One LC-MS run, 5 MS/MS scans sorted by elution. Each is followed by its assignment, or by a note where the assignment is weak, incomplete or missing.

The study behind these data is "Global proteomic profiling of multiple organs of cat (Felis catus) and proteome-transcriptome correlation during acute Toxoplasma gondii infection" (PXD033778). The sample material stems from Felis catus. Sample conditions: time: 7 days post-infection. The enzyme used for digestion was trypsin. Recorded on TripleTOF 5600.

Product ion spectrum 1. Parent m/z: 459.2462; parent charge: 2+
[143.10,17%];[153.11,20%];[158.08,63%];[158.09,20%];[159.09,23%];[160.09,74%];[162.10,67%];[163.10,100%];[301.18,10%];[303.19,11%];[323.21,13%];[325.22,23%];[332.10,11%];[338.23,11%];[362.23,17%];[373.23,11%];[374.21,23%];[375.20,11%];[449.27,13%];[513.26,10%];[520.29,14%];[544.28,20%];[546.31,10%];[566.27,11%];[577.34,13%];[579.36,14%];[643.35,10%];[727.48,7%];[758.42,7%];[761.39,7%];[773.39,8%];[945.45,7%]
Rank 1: no confident match

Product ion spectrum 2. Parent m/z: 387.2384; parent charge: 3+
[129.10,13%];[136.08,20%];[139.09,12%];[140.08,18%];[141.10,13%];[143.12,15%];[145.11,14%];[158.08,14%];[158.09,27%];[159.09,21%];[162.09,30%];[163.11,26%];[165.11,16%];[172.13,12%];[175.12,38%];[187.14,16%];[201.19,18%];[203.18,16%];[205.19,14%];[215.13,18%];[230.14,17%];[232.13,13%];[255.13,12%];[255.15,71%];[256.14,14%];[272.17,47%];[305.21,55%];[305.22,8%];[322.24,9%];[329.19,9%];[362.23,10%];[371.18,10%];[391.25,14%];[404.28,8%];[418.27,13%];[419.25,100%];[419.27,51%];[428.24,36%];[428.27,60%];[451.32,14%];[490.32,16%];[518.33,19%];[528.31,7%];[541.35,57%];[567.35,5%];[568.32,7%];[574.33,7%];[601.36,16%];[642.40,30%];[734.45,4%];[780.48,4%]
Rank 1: (itraq8)-NVTLGVPR (confidence 0.85)
Labelled peaks: 158.09: y1-NH3; 175.12: y1; 255.15: y2-NH3; 272.17: y2; 362.23: y7-H2O^2; 419.25: b1; 428.27: y4; 490.32: a2; 518.33: b2; 541.35: y5; 601.36: b3-H2O; 642.40: y6

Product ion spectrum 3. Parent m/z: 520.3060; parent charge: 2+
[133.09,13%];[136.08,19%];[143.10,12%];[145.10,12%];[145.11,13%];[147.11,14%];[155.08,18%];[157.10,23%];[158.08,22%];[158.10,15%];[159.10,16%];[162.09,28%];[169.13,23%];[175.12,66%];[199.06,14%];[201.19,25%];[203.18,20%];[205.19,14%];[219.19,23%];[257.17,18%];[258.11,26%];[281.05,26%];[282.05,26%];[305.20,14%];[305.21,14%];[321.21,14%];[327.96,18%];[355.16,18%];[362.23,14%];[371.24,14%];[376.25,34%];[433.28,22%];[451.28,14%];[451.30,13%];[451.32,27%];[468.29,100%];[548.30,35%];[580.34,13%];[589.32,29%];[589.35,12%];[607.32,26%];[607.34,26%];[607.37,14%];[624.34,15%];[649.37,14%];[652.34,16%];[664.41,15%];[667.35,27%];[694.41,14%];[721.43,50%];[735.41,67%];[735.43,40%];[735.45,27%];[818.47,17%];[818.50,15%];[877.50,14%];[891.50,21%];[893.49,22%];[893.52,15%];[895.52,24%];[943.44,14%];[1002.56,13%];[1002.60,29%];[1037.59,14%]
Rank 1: no peptide assigned

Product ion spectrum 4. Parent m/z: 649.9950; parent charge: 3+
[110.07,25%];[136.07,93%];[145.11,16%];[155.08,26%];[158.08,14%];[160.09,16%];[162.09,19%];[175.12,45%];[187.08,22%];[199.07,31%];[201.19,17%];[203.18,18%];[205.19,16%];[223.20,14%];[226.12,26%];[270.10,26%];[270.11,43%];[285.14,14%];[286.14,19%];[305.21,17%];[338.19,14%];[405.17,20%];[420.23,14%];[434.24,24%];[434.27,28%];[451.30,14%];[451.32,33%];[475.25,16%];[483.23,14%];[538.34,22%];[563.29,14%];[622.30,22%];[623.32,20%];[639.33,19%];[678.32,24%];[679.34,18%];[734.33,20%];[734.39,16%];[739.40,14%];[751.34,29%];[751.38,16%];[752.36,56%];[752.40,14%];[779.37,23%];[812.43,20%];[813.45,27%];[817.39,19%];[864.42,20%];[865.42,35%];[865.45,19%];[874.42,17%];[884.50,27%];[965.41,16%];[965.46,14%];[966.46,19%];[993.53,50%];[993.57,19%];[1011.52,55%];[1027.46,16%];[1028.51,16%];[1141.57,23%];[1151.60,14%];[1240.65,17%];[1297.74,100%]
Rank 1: no reliable match

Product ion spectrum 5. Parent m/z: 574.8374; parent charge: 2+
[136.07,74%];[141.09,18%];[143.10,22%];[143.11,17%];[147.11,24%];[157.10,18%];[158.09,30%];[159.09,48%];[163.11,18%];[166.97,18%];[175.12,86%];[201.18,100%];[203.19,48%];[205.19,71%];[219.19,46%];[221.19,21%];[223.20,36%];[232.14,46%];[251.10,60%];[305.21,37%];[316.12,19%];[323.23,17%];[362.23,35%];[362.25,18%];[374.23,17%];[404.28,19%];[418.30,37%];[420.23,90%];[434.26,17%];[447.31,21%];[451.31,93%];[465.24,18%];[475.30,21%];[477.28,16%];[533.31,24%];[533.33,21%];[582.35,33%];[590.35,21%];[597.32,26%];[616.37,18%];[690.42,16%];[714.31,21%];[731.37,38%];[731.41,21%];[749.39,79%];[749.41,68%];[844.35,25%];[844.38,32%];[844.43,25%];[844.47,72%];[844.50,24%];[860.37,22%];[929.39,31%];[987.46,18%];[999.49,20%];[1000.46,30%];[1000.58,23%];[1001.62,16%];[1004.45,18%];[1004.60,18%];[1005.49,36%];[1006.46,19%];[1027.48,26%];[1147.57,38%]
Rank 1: no peptide assigned